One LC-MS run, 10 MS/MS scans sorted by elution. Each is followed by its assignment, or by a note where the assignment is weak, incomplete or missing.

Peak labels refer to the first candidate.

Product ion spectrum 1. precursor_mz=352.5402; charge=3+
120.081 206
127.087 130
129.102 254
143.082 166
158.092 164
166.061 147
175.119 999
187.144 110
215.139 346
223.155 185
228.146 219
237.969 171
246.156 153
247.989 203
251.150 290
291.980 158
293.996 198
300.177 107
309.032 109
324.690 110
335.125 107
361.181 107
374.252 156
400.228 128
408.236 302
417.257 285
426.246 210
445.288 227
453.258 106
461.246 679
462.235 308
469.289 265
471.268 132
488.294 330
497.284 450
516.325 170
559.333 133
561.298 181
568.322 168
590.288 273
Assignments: 175.12 y(1)+, 417.26 y(3)+, 488.29 y(4)+, 559.33 y(5)+, 228.15 b(2)+, 426.25 b(4)+, 497.28 b(5)+, 568.32 b(6)+, 158.09 y(1)-NH3+, 400.23 y(3)-NH3+, 471.27 y(4)-NH3+, 408.24 b(4)-H2O+, 469.29 a(5)+
Call: RAPTAAAAK[+43.0058]R
Probability correct: 90%
Error: -0.8 ppm; Protein's organism: Salpingoeca rosetta; Observed mass: 1054.599 Da; Stretches of unproven order: R1-A2, P3-T4, A8-K9

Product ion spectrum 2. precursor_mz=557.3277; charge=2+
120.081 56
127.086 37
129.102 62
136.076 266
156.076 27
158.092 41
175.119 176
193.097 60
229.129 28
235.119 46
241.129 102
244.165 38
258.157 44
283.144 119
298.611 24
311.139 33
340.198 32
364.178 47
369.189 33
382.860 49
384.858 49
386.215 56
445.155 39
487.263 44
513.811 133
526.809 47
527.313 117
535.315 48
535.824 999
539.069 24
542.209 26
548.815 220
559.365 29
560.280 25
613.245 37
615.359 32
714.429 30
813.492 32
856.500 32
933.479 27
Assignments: nothing assigned
Call: unidentified
Observed mass: 1112.641 Da

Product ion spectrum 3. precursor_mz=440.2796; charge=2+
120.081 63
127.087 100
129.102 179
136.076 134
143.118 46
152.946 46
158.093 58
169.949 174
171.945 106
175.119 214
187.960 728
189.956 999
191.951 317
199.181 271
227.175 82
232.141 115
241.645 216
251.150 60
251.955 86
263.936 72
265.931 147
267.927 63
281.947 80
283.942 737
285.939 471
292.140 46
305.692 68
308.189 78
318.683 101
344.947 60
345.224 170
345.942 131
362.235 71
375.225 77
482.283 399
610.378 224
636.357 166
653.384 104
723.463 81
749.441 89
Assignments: nothing assigned
Call: no peptide assigned
Observed mass: 878.545 Da

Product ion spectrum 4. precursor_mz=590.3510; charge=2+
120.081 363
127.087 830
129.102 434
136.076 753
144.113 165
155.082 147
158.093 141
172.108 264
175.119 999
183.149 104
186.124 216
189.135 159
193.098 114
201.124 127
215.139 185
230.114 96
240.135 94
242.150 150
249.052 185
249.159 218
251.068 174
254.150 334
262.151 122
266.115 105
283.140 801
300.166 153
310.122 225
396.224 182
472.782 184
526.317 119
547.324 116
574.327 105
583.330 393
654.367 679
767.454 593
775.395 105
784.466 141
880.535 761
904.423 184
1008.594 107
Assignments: 175.12 y(1)+, 583.33 y(5)+, 654.37 y(6)+, 767.45 y(7)+, 880.54 y(8)+, 1008.59 y(9)+, 300.17 b(2)+, 158.09 y(1)-NH3+, 283.14 b(2)-NH3+, 396.22 b(3)-NH3+, 144.11 a(1)+, 215.14 TI internal, 230.11 AGT internal, 242.15 QL internal
Call: K[+43.0058]QLLAGTIHR
Probability correct: 70%
Close rivals: [+43.0058]-KQLLAGTIHR (prob. 20%)
The site of the modification is ambiguous.
Protein's organism: Salpingoeca rosetta; Observed mass: 1178.687 Da

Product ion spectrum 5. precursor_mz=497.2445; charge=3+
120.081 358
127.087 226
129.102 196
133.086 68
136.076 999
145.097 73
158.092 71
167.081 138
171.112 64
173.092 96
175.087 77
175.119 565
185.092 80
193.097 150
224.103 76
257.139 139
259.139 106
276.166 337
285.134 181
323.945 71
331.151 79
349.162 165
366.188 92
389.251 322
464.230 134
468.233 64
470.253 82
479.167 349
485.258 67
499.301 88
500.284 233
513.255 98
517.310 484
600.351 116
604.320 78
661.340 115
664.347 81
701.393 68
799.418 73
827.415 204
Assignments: 175.12 y(1)+, 276.17 y(2)+, 389.25 y(3)+, 517.31 y(4)+, 664.35 y(5)+, 366.19 b(3)+, 513.26 b(4)+, 158.09 y(1)-NH3+, 259.14 y(2)-NH3+, 499.30 y(4)-H2O+, 500.28 y(4)-NH3+, 701.39 y(6)-CH4SO+, 349.16 b(3)-NH3+, 175.09 b(3)-NH3++, 485.26 a(4)+, 257.14 HF-CO internal, 285.13 HF internal, 120.08 immonium F
Call: GK[+43.0058]HFPDTM[+15.9949]QLTR
Probability correct: 80%
Close rivals: [+43.0058]-GKHFPDTM[+15.9949]QLTR (prob. 5%)
The site of the modification is ambiguous.
Protein's organism: Salpingoeca rosetta; Observed mass: 1488.712 Da

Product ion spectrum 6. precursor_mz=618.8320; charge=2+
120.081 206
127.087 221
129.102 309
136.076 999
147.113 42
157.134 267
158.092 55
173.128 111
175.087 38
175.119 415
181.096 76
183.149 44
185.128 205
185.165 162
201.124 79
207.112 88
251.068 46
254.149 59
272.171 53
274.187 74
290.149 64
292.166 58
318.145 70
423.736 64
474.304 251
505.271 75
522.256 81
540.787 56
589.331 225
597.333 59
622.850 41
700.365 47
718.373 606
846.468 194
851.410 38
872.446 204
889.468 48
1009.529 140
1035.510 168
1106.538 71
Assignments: 175.12 y(1)+, 274.19 y(2)+, 474.30 y(4)+, 589.33 y(5)+, 718.37 y(6)+, 846.47 y(7)+, 423.74 y(7)++, 1009.53 y(8)+, 505.27 y(8)++, 540.79 y(9)++, 158.09 y(1)-NH3+, 700.37 y(6)-H2O+, 129.10 a(1)+, 173.13 SI-CO internal, 201.12 SI internal, 292.17 YK internal, 136.08 immonium Y
Call: [+43.0058]-LAYKEDSIVR
Probability correct: 90%
Error: -1.3 ppm; Protein's organism: Salpingoeca rosetta; Observed mass: 1235.649 Da; Stretches of unproven order: S7-I8

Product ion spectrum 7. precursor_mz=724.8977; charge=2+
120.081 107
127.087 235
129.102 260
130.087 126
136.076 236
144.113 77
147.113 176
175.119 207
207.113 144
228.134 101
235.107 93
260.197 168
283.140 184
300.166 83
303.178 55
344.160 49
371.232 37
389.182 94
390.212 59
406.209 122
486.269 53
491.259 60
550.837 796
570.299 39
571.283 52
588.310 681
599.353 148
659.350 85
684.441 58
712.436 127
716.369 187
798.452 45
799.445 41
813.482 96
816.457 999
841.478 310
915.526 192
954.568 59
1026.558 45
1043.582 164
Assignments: 175.12 y(1)+, 816.46 y(8)+, 915.53 y(9)+, 1043.58 y(10)+, 235.11 b(2)+, 406.21 b(3)+, 798.45 y(8)-H2O+, 1026.56 y(10)-NH3+, 389.18 b(3)-NH3+, 207.11 a(2)+, 120.08 immonium F
Call: SFK[+43.0058]QVPTTATLGR
Probability correct: 40%
Close rivals: none of these (prob. 60%)
Observed mass: 1447.781 Da

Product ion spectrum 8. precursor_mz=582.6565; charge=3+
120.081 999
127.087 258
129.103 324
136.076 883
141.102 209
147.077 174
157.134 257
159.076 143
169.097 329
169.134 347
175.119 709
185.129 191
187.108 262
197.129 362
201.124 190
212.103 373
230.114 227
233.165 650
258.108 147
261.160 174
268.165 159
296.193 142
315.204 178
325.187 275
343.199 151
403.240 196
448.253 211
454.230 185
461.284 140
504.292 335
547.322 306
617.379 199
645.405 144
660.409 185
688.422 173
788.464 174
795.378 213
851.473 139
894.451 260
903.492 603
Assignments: 175.12 y(1)+, 403.24 y(3)+, 504.29 y(4)+, 617.38 y(5)+, 851.47 y(7)+, 159.08 b(2)+, 230.11 b(3)+, 343.20 b(4)+, 212.10 b(3)-H2O+, 325.19 b(4)-H2O+, 315.20 a(4)+, 454.23 PVQE internal, 136.08 immonium Y
Call: ASAIVPVQEYAITGK[+43.0058]R
Probability correct: 90%
Error: +0.3 ppm; Protein's organism: Salpingoeca rosetta; Observed mass: 1744.948 Da; Stretches of unproven order: A1-S2, V5-E9, Y10-A11, G14-K15

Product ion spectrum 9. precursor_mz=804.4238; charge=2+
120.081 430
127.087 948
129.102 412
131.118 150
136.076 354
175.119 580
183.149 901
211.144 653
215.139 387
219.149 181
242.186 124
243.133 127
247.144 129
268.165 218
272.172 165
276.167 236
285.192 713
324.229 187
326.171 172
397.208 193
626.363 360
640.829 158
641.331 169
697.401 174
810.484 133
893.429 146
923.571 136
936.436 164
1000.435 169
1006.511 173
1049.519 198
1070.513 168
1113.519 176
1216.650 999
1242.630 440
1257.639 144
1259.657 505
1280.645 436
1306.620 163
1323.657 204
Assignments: 175.12 y(1)+, 276.17 y(2)+, 1257.64 y(11)+, 247.14 b(2)+, 219.15 a(2)+, 120.08 immonium F
Call: FVTPLNLEQATDTR at M+3
Probability correct: 50%
Close rivals: none of these (prob. 50%)
Observed mass: 1606.833 Da (M+3 peak)

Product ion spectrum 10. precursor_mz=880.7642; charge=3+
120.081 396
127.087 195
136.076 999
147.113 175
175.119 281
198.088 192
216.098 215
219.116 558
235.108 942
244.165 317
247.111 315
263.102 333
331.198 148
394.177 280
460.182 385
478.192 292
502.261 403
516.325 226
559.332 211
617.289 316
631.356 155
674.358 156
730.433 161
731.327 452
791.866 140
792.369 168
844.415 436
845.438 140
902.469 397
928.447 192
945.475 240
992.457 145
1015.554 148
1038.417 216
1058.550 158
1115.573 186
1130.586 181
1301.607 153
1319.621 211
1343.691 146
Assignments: nothing assigned
Call: no reliable match
Observed mass: 2639.271 Da

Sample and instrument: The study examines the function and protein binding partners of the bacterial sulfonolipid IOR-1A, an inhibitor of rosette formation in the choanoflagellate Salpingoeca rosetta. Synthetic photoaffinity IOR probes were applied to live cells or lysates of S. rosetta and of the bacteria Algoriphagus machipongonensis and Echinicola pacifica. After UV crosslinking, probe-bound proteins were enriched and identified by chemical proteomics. Digest: trypsin.